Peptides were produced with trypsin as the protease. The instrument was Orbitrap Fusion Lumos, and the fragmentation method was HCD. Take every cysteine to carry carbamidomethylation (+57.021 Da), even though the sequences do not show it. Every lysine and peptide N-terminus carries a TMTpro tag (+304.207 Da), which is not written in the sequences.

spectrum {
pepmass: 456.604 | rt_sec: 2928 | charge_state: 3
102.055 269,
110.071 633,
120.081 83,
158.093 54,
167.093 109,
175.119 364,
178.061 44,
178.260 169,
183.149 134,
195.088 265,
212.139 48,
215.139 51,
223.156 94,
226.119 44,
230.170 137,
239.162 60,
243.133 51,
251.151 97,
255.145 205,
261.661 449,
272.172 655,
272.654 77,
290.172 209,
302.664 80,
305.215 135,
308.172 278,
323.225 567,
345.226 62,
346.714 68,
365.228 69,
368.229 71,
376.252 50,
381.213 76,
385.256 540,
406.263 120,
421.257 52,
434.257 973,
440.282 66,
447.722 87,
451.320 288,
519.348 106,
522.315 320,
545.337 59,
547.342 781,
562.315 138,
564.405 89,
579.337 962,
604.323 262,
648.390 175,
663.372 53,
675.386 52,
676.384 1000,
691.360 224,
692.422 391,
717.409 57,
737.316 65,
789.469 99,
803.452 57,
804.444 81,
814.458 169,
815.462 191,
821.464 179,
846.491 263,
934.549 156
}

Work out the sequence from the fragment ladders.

Neutral precursor mass: 1366.790 Da, from m/z 456.604 at charge 3+.

With water plus a proton (19.018) as the starting point, the y ladder from the C-terminus reads:
y1 175.119: +156.101 = R
y2 272.172: +97.053 = P
y3 385.256: +113.084 = L/I
y4 522.315: +137.059 = H
y5 579.337: +57.022 = G
y6 692.422: +113.085 = L/I
y7 821.464: +129.042 = E
y8 934.549: +113.085 = L/I
Subtract the last y ion from the whole peptide (MH+): 433.25 = E with the terminal +304.21

b-ion ladder, read starting at the N-terminus, from a single proton (1.007):
b1 434.257: +433.250 = E with the terminal +304.21
b2 547.342: +113.085 = L/I
b3 676.384: +129.042 = E
b4 789.469: +113.085 = L/I
b5 846.491: +57.022 = G

The spectrum is assigned to ELELGHLPR, calculated mass 1366.789 Da. Note that the steps do not separate L from I.

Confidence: 0.99
Labelled peaks: b3 = 676.38; b1 = 434.26; y5 = 579.34; b2 = 547.34; y2 = 272.17; imm(H) = 110.07; y3 = 385.26; y4^2 = 261.66; y6 = 692.42; y1 = 175.12; y4 = 522.32; int(LGH) = 308.17; imm(E) = 102.06; int(GH) = 195.09; b5 = 846.49; y5^2 = 290.17; y2-NH3 = 255.15; y7 = 821.46; a3 = 648.39; y8 = 934.55; y5-NH3 = 562.32; intact tag = 305.22; a1 = 406.26; int(GH-CO) = 167.09; a2 = 519.35; b4 = 789.47; int(HL) = 251.15; int(HL-CO) = 223.16; y7-NH3 = 804.44; y3-NH3 = 368.23; y6^2 = 346.71; y7-H2O = 803.45; y1-NH3 = 158.09; int(LGHL) = 421.26; int(LE-CO) = 215.14; int(LE) = 243.13